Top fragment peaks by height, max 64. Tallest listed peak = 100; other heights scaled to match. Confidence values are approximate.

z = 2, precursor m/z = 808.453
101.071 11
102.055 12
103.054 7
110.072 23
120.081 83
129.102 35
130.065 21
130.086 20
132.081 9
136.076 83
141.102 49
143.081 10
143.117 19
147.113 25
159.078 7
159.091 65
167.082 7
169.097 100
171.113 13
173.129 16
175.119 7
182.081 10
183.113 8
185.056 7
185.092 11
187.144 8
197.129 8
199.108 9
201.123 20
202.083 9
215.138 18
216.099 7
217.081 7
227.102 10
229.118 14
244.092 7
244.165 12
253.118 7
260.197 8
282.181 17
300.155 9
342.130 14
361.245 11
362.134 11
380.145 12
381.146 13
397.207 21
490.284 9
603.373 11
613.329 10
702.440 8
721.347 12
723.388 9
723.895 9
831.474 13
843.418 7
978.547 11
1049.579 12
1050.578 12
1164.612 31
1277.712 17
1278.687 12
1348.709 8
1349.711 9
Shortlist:
* AVPAIDAFEVLETLK: firm, 99%
Formula: C75H122N16O23
Calculated mass: 1614.8869 Da
Matched intensity: 39%
Backbone bonds with an ion: 13 of 14
Measured neutral mass: 1614.891 Da
Termini: one end was not made by the enzyme
Order not fixed by the main ion series: A1-V2
Labelled peaks:
101.071 11 ?
102.055 12 Imm-E
103.054 7 ?
110.072 23 ?
120.081 83 Imm-F
129.102 35 y1-18
130.065 21 ?
130.086 20 y1-17
132.081 9 ?
136.076 83 ?
141.102 49 ?
143.081 10 ?
143.117 19 a2
147.113 25 y1
159.078 7 ?
159.091 65 ?
167.082 7 ?
169.097 100 ?
171.113 13 b2
173.129 16 ?
175.119 7 ?
182.081 10 ?
183.113 8 ?
185.056 7 ?
185.092 11 ?
187.144 8 ?
197.129 8 ?
199.108 9 ?
201.123 20 ?
202.083 9 ?
215.138 18 ?
216.099 7 ?
217.081 7 ?
227.102 10 ?
229.118 14 ?
244.092 7 ?
244.165 12 ?
253.118 7 ?
260.197 8 y2
282.181 17 PAI internal
300.155 9 AID internal
342.130 14 ?
361.245 11 y3
362.134 11 ?
380.145 12 ?
381.146 13 ?
397.207 21 PAID internal
490.284 9 y4
603.373 11 y5
613.329 10 ?
702.440 8 y6
721.347 12 ?
723.388 9 y13(2+)
723.895 9 y13(2+)+i
831.474 13 y7
843.418 7 ?
978.547 11 y8
1049.579 12 y9
1050.578 12 y9+i
1164.612 31 y10
1277.712 17 y11
1278.687 12 ?
1348.709 8 y12
1349.711 9 y12+i

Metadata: Organism: Drosophila melanogaster. Protease for the digest: trypsin. Tandem mass spectra were obtained on Q Exactive by means of HCD fragmentation.